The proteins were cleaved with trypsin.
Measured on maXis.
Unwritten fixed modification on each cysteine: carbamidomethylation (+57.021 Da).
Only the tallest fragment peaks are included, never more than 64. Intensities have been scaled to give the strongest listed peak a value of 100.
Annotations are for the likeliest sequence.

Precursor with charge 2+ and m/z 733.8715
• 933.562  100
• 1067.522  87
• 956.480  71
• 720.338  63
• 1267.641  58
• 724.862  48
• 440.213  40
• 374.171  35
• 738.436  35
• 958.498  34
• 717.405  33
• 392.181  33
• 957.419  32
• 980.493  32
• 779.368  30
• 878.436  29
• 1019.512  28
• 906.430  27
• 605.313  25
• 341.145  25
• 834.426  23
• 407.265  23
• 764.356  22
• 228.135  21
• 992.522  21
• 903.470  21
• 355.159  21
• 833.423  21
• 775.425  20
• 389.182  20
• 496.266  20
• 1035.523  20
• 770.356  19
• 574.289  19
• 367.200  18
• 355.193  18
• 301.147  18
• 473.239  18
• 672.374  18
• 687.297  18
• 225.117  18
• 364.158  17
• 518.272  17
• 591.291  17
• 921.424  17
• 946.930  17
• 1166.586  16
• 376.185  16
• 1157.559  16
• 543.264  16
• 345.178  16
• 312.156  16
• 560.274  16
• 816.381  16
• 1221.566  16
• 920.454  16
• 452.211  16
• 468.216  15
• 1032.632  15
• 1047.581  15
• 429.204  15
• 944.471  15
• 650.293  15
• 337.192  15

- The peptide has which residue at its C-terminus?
  Residue: lysine (K).

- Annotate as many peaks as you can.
  518.272 y4; 605.313 y5; 720.338 y6; 833.423 y7; 980.493 y8; 1067.522 y9; 1166.586 y10; 1267.641 y11; 301.147 b3; 724.862 precursor-H2O^2; 376.185 internal-FLD

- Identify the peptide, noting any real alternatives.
  QATVSFLDSEELK (0.99)

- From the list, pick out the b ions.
  b3.

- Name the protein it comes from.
  Uncharacterized protein (AXX17_At5g16920, A0A178UJH9), residues 862 to 874; it is shared, with other genes numbering 3.